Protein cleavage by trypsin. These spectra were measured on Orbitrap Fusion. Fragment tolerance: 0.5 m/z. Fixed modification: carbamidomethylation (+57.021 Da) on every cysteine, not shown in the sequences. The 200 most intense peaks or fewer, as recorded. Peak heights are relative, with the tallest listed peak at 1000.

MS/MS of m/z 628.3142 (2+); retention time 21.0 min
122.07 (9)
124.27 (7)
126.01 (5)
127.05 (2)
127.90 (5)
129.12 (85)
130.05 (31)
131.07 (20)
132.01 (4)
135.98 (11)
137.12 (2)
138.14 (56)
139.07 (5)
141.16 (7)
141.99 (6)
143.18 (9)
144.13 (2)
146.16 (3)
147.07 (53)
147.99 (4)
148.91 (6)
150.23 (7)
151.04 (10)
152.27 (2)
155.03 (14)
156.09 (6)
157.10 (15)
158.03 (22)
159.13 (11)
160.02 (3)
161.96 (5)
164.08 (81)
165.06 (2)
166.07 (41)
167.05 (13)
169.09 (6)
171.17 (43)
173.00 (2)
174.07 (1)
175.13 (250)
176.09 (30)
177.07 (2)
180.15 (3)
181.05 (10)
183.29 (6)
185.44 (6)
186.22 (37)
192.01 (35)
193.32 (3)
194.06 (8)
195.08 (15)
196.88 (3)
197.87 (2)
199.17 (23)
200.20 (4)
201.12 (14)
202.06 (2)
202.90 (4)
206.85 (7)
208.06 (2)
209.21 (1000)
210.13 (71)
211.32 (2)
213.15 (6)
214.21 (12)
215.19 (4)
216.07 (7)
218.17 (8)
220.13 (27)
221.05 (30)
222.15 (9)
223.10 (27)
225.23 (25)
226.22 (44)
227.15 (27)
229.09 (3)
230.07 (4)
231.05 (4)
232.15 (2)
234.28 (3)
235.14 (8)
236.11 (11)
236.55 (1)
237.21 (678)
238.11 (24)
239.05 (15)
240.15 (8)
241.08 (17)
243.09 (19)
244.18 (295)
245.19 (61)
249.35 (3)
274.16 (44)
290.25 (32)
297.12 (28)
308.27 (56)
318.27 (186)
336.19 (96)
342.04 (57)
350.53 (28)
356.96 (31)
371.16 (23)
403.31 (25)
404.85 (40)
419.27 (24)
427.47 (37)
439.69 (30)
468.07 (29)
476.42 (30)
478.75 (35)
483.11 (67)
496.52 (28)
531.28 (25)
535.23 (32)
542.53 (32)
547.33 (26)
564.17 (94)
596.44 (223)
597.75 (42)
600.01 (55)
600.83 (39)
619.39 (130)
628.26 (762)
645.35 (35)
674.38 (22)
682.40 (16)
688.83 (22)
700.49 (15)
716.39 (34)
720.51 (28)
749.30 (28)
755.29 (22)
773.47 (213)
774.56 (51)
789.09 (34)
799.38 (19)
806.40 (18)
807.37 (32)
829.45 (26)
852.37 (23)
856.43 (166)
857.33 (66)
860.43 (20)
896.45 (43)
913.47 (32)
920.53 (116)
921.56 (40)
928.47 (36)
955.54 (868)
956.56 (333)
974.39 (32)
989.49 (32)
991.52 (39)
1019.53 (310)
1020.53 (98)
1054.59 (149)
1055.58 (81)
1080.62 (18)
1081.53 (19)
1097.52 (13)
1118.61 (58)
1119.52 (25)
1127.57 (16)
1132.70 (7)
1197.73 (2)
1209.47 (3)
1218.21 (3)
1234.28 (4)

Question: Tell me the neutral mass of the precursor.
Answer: (m/z − 1.00728) × 2 = 1254.614 Da.

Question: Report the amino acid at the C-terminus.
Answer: R (arginine).

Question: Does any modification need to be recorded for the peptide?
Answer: Yes. The peptide carries the following: oxidation on M4.

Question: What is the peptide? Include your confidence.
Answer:
- HVVM[Oxidation]GANQIDR	99%

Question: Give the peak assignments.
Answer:
y1: 175.13
a2: 209.21
b2: 237.21
y2: 290.25
a3: 308.27
b3-H2O: 318.27
b3: 336.19
y3: 403.31
y4: 531.28
parent-H2O^2: 619.39
y5: 645.35
y6: 716.39
y7: 773.47
y7 13C: 774.56
y8: 920.53
y8 13C: 921.56
y9: 1019.53
y9 13C: 1020.53
y10: 1118.61
y10 13C: 1119.52

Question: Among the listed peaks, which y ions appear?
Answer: y1, y2, y3, y4, y5, y6, y7, y8, y9 and y10.

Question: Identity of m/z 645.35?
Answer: Ion: y5. m/z: 645.35. Corresponds to the last 5 residues (NQIDR), charge 1+.

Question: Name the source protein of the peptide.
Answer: Coenzyme A transferase, subunit B (MSMEG_6003, A0R4Z1), residues 89 to 99 (other genes whose proteins hold it: 1).

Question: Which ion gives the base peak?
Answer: m/z 209.21 is assigned as a2, that is, the first 2 residues (HV), charge 1+, minus CO.